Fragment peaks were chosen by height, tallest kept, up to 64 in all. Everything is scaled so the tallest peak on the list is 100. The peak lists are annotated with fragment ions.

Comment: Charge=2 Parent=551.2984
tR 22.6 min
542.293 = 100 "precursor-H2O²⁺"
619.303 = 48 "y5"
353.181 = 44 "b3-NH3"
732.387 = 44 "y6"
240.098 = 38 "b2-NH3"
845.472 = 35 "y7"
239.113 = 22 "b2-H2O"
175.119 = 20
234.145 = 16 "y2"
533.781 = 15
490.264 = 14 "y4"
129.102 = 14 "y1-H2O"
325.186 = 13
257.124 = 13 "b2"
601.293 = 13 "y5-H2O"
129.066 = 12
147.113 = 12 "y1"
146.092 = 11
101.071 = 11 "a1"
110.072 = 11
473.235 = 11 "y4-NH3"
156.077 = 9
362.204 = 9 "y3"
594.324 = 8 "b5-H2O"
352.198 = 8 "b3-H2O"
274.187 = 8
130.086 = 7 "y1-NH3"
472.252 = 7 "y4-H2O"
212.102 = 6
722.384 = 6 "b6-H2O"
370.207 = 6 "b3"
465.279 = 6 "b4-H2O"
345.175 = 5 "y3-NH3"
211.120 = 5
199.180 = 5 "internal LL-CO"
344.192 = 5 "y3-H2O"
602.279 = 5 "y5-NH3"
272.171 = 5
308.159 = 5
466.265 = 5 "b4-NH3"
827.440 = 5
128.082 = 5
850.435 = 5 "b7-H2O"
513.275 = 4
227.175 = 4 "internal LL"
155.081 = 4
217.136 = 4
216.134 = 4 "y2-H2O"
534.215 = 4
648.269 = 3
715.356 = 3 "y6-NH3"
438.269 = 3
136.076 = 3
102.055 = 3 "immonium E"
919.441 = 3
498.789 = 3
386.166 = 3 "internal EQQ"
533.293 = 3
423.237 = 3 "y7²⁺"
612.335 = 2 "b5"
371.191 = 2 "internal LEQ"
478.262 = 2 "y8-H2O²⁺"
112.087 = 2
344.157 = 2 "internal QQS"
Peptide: QQLLEQQSK (0.99)
Mods: none
Formula: C46H80N14O17
Monoisotopic mass: 1100.5826 Da
Share of listed intensity explained: 77%
Bonds covered: 7 of 8
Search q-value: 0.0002
Protein match: Exportin 7, putative (BN1205_053090, B9PYV2)
Protein's organism: Toxoplasma gondii
Stretches of unproven order: none

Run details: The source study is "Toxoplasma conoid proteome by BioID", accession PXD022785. The sample material stems from Toxoplasma gondii RH. Protein cleavage by trypsin. These spectra were measured on Q Exactive.